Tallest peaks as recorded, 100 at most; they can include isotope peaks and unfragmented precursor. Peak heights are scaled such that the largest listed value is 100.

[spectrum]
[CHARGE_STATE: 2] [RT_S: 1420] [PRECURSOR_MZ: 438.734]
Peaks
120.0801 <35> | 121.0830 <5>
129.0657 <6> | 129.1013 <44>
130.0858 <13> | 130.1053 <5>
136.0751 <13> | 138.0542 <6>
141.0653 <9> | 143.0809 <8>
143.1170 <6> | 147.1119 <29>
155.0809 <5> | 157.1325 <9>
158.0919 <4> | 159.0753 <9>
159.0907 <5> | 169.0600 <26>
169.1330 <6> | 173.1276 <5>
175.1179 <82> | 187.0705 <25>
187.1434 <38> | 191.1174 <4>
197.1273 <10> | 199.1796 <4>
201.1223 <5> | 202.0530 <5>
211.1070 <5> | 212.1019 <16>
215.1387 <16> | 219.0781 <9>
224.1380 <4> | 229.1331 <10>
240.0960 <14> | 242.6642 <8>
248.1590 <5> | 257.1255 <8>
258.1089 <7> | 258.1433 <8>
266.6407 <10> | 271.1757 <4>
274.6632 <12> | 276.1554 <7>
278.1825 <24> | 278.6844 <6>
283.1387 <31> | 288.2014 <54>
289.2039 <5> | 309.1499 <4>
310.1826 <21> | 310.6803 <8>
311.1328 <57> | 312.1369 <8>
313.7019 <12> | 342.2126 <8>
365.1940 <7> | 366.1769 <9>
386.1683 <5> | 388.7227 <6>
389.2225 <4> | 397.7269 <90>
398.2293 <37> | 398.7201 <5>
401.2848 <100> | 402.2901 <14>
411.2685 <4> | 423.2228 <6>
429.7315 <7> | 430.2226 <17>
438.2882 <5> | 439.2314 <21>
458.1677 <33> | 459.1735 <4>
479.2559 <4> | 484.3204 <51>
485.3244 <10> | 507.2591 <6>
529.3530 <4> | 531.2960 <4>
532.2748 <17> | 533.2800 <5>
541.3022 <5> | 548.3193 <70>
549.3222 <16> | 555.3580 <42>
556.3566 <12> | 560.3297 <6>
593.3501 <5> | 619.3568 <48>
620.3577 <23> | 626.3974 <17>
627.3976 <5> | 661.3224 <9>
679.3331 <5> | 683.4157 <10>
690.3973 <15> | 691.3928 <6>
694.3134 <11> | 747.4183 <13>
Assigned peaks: 129.0657 int. GA, 143.0809 int. AA, 158.0919 y1-NH3, 159.0753 a2, 169.0600 b2-H2O, 175.1179 y1, 187.0705 b2, 219.0781 int. AM[+15.9949], 240.0960 b3-H2O, 242.6642 y4-CH4SO(2+), 258.1089 b3, 271.1757 y2-NH3, 274.6632 y4(2+), 278.1825 y5-CH4SO(2+), 278.6844 y5-CH4SO(2+) M+1, 288.2014 y2, 289.2039 y2 M+1, 310.1826 y5(2+), 311.1328 b4-H2O, 312.1369 b4-H2O M+1, 401.2848 y3, 402.2901 y3 M+1, 429.7315 precursor-H2O(2+), 430.2226 precursor-NH3(2+), 458.1677 b5-H2O, 459.1735 b5-H2O M+1, 484.3204 y4-CH4SO, 485.3244 y4-CH4SO M+1, 531.2960 y4-NH3, 548.3193 y4, 549.3222 y4 M+1, 555.3580 y5-CH4SO, 556.3566 y5-CH4SO M+1, 619.3568 y5, 620.3577 y5 M+1, 626.3974 y6-CH4SO, 627.3976 y6-CH4SO M+1, 683.4157 y7-CH4SO, 690.3973 y6, 747.4183 y7
Ranking:
1) EGAAM[+15.9949]LLR, high
Modifications: oxidation on M5 | Share of listed intensity explained: 56% | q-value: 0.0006 | Protein: Gamma-soluble NSF attachment protein (CELE_Y59A8B.8, Q9NEQ8) | Taxon: Caenorhabditis elegans | Residues whose order the peaks leave open: none

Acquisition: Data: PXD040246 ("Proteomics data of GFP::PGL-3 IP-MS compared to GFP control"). Source species: Caenorhabditis elegans. Conditions of this sample: material: embryos; treatment: heat stress (26 °C); extract: GFP-Trap immunoprecipitation. Peptides were generated by digestion with trypsin. Tandem mass spectra were obtained on Orbitrap Exploris 480 by means of HCD fragmentation.